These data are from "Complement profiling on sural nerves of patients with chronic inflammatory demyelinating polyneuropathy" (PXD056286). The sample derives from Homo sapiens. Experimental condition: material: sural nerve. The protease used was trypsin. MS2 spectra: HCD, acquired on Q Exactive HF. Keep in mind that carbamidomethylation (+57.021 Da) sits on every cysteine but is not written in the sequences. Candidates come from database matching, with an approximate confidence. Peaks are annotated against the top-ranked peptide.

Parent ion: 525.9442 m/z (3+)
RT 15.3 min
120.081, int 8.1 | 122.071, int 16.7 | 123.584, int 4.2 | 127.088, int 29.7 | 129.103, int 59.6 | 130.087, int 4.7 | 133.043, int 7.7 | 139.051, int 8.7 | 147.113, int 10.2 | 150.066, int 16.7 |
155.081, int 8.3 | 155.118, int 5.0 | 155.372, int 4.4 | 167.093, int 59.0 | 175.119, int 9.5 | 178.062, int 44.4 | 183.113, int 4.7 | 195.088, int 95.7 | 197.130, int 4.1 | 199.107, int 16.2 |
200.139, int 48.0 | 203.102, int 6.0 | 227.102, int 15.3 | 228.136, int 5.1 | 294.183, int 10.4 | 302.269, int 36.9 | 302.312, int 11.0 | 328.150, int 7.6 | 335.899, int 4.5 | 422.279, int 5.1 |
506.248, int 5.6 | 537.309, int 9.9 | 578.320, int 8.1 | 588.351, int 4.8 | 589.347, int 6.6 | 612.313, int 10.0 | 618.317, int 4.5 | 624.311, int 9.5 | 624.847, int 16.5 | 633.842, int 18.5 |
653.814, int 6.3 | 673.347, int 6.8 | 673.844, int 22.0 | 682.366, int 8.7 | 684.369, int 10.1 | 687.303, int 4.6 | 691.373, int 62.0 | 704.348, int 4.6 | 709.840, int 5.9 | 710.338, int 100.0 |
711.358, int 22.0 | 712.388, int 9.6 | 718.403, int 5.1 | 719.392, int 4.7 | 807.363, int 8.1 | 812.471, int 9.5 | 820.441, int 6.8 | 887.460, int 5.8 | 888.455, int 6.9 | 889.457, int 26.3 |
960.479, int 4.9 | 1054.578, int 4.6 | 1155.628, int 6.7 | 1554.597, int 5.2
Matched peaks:
- y1 +K, 147.11
- y2 +F, 294.18
- y3 +K, 422.28
- y4 +D, 537.31
- y5 +F, 684.37
- y6 +K, 812.47
- y8 +LE, 1054.58
- y9 +T, 1155.63
- y9(2+), 578.32
- y11(2+) +PE, 691.37
- b2 +GH, 195.09
- y1-H2O, 129.10
- y1-NH3, 130.09
- y10-H2O(2+), 633.84
- y11-H2O(2+), 682.37
- a2, 167.09
- internal PET, 328.15
- immonium F, 120.08
Ranked matches:
* GHPETLEKFDKFK - very strong
Precursor error: +0.9 ppm | Matched intensity: 39% | Backbone bonds with an ion: 9 of 12 | Precursor neutral mass: 1574.811 Da | Order not shown by the fragments: G1-H2, P3-E4, L6-E7